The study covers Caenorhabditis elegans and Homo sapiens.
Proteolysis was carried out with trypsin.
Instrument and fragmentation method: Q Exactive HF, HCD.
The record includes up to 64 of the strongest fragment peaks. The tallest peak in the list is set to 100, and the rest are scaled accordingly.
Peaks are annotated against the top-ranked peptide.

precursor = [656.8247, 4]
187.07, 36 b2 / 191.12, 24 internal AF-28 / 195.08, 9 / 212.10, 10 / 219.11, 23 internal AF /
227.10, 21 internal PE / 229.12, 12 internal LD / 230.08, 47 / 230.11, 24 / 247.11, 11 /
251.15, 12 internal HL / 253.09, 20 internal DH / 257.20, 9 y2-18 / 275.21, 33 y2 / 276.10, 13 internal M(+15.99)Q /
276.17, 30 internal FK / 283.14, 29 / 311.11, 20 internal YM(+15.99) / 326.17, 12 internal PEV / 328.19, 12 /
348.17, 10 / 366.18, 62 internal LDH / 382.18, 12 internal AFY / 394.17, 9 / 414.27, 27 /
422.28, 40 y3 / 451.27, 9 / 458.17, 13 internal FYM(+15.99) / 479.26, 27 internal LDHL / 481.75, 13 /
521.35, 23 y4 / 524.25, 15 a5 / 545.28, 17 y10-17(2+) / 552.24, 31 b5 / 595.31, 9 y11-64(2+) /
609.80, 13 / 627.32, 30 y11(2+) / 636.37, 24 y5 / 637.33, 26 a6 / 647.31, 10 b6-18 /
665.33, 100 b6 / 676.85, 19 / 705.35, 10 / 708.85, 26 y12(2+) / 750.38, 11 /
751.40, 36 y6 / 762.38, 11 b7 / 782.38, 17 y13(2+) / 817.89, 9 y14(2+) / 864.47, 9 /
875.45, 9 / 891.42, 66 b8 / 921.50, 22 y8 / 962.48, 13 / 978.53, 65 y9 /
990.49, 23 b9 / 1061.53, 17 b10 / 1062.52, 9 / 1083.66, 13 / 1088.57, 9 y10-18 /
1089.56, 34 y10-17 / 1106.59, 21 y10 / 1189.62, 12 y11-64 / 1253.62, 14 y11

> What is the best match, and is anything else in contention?
- GELDHLPEVAFYM(+15.99)QGGIDDVFKK [0.99]

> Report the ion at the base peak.
m/z 665.33 is b6: the first 6 residues (GELDHL), charge 1+.

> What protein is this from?
ATP synthase subunit beta, mitochondrial (atp-2, P46561, Caenorhabditis elegans), residues 506 to 528.